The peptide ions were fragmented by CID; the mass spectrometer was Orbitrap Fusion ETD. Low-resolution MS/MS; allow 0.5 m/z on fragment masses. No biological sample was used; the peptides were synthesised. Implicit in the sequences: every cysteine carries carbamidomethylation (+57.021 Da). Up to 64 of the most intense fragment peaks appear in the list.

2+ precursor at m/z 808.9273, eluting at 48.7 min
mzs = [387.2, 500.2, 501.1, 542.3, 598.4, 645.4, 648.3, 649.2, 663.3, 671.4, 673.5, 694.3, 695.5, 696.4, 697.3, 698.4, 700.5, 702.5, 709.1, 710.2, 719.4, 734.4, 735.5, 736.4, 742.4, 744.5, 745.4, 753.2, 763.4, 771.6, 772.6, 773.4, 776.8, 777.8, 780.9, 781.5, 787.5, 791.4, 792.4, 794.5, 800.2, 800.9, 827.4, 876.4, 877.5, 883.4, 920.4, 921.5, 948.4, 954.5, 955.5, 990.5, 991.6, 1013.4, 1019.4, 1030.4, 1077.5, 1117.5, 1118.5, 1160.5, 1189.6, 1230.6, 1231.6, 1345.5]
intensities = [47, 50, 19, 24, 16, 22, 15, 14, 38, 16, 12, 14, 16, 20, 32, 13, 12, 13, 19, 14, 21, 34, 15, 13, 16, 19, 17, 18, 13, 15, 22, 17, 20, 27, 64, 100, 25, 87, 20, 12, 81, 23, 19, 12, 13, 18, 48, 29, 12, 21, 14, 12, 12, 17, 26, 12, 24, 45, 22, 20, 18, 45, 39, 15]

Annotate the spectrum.
y3 +PDR (387.2); y4 +L (500.2); y5 +Y (663.3); y6 +A (734.4); y7 +W (920.4); y8 +V (1019.4); y10 +GL (1189.6); b6 (598.4); b7 +V (697.3); b8 +W (883.4); b9 +A (954.5); b10 +Y (1117.5); b11 +L (1230.6); p-H2O++ (800.2); y4 13C (501.1); b7 13C (698.4); y6 13C (735.5); y7 13C (921.5); b9 13C (955.5); b10 13C (1118.5); b11 13C (1231.6)

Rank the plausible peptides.
AEQVGLVWAYLPDR
Match confidence: confident

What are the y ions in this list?
y3, y4, y5, y6, y7, y8 and y10.

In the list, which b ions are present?
b6, b7, b8, b9, b10 and b11.

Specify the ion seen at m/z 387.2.
m/z 387.2 is assigned as y3, that is, the last 3 residues (PDR), charge 1+.